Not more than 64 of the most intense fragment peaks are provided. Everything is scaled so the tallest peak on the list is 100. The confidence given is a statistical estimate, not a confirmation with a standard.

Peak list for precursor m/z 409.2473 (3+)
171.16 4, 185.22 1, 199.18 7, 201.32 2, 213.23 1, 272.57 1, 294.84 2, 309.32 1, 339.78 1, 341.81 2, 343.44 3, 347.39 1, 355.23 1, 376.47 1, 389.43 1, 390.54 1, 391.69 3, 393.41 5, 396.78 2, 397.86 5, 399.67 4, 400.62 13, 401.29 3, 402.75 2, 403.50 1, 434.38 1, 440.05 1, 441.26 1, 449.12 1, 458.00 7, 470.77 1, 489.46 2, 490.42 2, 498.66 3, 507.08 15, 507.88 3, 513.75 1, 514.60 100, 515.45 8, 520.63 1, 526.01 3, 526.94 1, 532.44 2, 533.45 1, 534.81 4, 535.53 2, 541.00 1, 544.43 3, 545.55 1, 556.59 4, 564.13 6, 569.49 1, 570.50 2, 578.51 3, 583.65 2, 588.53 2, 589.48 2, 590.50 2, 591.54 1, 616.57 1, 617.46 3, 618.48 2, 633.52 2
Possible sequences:
1. VVLELKPANSR 99%
Mods: none; Calculated monoisotopic mass: 1224.7190 Da; Precursor error: +0.9 ppm; Explained intensity: 47%
Marked peaks: 171.16 -> a2 | 199.18 -> b2 | 393.41 -> y7(2+) | 458.00 -> y8(2+) | 514.60 -> y9(2+) | 544.43 -> y5

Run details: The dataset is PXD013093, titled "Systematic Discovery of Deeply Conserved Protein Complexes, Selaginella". The sample under study is from Selaginella moellendorffii. Sample details: run type: fraction series; material: green tissue; extract: native protein extract, size exclusion chromatography; fraction: SEC fraction 20. The sample was digested using trypsin. Source instrument: Orbitrap Fusion Lumos. Expect fragment mass errors of up to 0.5 m/z.